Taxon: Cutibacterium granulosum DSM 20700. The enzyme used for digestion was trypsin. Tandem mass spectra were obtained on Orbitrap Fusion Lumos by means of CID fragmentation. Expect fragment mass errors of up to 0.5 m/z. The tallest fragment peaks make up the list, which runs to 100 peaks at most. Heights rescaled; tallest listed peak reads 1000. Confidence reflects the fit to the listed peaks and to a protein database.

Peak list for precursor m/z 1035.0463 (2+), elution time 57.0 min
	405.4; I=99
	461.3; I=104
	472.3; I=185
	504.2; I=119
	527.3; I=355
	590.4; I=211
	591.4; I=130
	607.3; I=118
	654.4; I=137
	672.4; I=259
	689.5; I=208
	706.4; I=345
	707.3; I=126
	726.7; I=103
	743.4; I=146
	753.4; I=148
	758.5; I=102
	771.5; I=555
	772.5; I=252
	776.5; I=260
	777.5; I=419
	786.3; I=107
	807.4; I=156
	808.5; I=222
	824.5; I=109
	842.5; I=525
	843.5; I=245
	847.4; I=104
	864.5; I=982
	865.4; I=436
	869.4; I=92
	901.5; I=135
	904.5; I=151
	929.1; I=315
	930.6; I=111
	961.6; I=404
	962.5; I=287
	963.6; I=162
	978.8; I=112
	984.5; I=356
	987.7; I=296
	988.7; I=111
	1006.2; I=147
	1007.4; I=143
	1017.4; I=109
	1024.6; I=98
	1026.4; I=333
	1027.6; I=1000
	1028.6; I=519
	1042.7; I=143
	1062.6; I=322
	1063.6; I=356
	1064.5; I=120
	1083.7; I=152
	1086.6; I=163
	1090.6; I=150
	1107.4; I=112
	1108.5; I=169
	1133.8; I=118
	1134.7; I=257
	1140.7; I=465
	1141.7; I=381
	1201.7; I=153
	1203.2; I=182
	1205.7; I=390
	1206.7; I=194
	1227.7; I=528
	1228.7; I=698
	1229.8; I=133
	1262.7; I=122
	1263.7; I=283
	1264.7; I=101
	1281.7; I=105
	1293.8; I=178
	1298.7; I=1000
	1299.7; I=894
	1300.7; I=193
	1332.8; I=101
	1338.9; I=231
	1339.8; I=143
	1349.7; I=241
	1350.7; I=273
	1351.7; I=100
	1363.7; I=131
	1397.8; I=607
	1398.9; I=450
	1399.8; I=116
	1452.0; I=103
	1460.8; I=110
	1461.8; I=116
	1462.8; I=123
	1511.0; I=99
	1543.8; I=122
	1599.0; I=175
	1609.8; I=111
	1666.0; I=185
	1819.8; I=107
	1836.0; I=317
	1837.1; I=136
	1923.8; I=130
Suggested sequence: LDKDSLVASLYGTTTVTER
Estimated probability: 99%
PTMs: none | Chemical formula: C89H149N23O33 | Precursor mass error: +4.5 ppm | Share of listed intensity explained: 51% | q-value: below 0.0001 | Protein: CTP synthase (pyrG, U1GHT5) | Residues: 440-458 | Protein's organism: Cutibacterium granulosum | Order not fixed by the main ion series: D2-D4, T17-R19
Annotated peaks: y(3) = 405.4, y(4) = 504.2, y(6) = 706.4, y(7) = 807.4, y(8) = 864.5, y(9) = 1027.6, y(10) = 1140.7, y(11) = 1227.7, y(12) = 1298.7, y(13) = 1397.8, y(14) = 1511.0, y(18)++ = 978.8, b(4) = 472.3, b(6) = 672.4, b(7) = 771.5, b(8) = 842.5, b(10) = 1042.7, b(11) = 1205.7, b(12) = 1262.7, b(13) = 1363.7, b(6)-H2O = 654.4, b(7)-H2O = 753.4, b(8)-H2O = 824.5, b(10)-H2O = 1024.6, a(7) = 743.4, a(9) = 901.5, precursor-H2O++ = 1026.4, y(6) 13C = 707.3, b(7) 13C = 772.5, b(8) 13C = 843.5, y(8) 13C = 865.4, y(9) 13C = 1028.6, y(10) 13C = 1141.7, b(11) 13C = 1206.7, y(12) 13C = 1299.7, y(13) 13C = 1398.9